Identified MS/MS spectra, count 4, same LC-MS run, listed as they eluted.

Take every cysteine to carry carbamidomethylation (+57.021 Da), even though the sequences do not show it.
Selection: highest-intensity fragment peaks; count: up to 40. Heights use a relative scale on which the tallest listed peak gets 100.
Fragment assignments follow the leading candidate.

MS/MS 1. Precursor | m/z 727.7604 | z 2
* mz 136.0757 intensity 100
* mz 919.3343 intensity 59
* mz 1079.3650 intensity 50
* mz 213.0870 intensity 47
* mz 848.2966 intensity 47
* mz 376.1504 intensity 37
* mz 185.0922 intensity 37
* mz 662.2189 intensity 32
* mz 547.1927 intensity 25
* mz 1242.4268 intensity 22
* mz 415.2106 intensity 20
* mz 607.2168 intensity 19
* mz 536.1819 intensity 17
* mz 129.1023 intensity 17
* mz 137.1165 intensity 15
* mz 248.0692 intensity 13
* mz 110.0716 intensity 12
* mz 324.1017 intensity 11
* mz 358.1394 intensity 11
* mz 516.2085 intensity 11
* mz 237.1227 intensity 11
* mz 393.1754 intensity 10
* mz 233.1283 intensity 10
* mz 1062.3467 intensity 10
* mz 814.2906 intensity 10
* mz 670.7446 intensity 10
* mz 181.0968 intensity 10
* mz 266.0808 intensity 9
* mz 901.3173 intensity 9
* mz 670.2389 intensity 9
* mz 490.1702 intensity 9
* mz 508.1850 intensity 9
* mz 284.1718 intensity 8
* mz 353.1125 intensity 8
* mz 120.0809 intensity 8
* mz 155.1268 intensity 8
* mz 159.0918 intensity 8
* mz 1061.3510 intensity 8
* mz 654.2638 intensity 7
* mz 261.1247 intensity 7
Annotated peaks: y2 +CS at 266.0808; y3 +S at 353.1125; y4 +H at 490.1702; y5 +G at 547.1927; y6 +D at 662.2189; y7 +W at 848.2966; y8 +A at 919.3343; y9 +C at 1079.3650; y10 +Y at 1242.4268; y11(2+) +P at 670.2389; b2 +DP at 213.0870; b3 +Y at 376.1504; b4 +C at 536.1819; b5 +A at 607.2168; y2-H2O at 248.0692; y8-H2O at 901.3173; y9-H2O at 1061.3510; b3-H2O at 358.1394; a2 at 185.0922; a4 at 508.1850; int(PY-CO) at 233.1283; int(PY) at 261.1247; int(YC) at 324.1017; H immonium at 110.0716; Y immonium at 136.0757; W immonium at 159.0918; y11(2+) M+1 at 670.7446
Candidate: DPYCAWDGHSCS [very strong]

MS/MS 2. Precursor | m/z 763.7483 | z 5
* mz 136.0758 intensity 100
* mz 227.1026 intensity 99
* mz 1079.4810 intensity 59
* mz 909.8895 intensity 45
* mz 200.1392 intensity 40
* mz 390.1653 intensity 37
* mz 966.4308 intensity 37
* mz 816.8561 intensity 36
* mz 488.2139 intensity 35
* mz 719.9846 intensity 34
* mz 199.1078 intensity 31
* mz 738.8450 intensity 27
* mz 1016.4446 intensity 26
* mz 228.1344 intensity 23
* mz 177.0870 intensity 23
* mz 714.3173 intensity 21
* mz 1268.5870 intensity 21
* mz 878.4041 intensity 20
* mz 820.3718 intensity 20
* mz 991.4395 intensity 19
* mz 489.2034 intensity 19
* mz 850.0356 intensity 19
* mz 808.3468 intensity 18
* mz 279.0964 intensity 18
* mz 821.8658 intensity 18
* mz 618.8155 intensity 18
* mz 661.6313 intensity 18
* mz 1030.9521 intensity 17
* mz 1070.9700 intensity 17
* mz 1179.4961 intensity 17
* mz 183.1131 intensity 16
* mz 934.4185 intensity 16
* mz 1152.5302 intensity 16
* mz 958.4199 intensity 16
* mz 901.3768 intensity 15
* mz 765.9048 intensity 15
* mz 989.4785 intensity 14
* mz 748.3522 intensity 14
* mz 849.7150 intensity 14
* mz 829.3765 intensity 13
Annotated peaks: y2 +SA at 177.0870; y14(2+) at 816.8561; y16(2+) +GE at 909.8895; y17(2+) +L at 966.4308; y18(2+) +E at 1030.9521; y19(2+) +P at 1079.4810; y19(3+) at 719.9846; y22(3+) +PEY at 849.7150; b2 +QV at 228.1344; b10 at 1268.5870; b13(2+) +PEY at 829.3765; y14-NH3(2+) at 808.3468; y16-NH3(2+) at 901.3768; y19-NH3(2+) at 1070.9700; b4-H2O at 488.2139; b4-NH3 at 489.2034; b12-H2O(2+) at 738.8450; b13-H2O(2+) at 820.3718; a2 at 200.1392; int(TP) at 199.1078; int(PE) at 227.1026; int(YD) at 279.0964; int(PEY) at 390.1653; Y immonium at 136.0758
Candidate: QVYDPKYCLTPEYPELGEPAHNHHAHNYYNSA [strong]

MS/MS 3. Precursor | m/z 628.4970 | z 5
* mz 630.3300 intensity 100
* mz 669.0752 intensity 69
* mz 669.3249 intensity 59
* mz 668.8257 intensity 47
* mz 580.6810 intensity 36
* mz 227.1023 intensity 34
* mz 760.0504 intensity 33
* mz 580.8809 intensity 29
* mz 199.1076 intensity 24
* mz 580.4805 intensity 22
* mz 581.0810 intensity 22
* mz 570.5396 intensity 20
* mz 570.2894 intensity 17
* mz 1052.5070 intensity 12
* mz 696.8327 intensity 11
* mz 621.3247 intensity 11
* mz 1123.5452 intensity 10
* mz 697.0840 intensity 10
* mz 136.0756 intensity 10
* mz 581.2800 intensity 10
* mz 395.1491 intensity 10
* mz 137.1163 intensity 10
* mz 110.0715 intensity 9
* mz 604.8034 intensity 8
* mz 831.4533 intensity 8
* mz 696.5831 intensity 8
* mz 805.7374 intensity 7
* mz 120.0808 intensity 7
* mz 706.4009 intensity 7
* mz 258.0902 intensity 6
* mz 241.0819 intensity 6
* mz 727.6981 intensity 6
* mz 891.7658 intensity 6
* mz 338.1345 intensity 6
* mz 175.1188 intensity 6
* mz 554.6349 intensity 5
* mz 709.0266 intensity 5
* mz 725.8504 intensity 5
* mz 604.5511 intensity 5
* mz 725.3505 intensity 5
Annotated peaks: y1 +R at 175.1188; y11(2+) at 706.4009; y13(2+) +SY at 831.4533; y13(3+) at 554.6349; y15(3+) +AE at 621.3247; y18(3+) +GFD at 727.6981; y19(3+) +P at 760.0504; y20(3+) +H at 805.7374; y24(5+) at 580.4805; b2 +[Gln->pyro-Glu]-QE at 241.0819; b3 +P at 338.1345; H immonium at 110.0715; F immonium at 120.0808; Y immonium at 136.0756; y24(5+) M+1 at 580.6810; y24(5+) M+2 at 580.8809; y24(5+) M+3 at 581.0810
Candidate: [Gln->pyro-Glu]-QEPEPCHPGFDAESYTFTVPRRHLER [strong]

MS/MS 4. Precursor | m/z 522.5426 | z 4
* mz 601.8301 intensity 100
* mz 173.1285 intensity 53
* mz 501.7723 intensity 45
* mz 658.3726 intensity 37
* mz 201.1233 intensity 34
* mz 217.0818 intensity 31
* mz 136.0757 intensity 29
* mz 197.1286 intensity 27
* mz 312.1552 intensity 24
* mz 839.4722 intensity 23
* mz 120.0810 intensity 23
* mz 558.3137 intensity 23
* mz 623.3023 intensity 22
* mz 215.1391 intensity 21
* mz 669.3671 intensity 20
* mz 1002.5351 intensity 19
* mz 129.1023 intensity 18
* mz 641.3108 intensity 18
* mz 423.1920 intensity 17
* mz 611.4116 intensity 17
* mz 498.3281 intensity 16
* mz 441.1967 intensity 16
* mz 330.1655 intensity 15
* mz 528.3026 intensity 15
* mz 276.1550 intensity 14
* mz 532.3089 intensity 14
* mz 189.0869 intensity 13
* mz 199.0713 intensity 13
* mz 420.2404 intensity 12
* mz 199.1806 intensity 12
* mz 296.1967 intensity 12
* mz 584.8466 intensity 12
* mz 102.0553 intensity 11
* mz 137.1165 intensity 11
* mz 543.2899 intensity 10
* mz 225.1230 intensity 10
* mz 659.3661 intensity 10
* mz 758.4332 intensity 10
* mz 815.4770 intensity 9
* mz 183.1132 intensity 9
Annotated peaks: y2 +KE at 276.1550; y4 +KQ at 532.3089; y5 +H at 669.3671; y7 +GI at 839.4722; y7(2+) at 420.2404; y8 +Y at 1002.5351; y8(2+) at 501.7723; y9(2+) +L at 558.3137; y10(2+) +S at 601.8301; y11(2+) +L at 658.3726; y13(2+) +SL at 758.4332; b3 +ELS at 330.1655; b2-H2O at 225.1230; b3-H2O at 312.1552; b4-H2O at 441.1967; b6-H2O at 641.3108; a1 at 102.0553; a2 at 215.1391; int(LS-CO) at 173.1285; int(LS-H2O) at 183.1132; int(SE-CO) at 189.0869; int(SE-H2O) at 199.0713; int(LS) at 201.1233; int(SE) at 217.0818; Y immonium at 136.0757
Candidate: ELSELSLLSLYGIHKQKE [very strong]

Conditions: Sampled organism(s): Homo sapiens. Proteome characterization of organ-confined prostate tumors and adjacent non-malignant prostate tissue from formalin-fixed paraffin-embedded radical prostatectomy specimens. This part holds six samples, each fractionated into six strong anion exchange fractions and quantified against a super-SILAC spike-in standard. Fragmentation was done with HCD.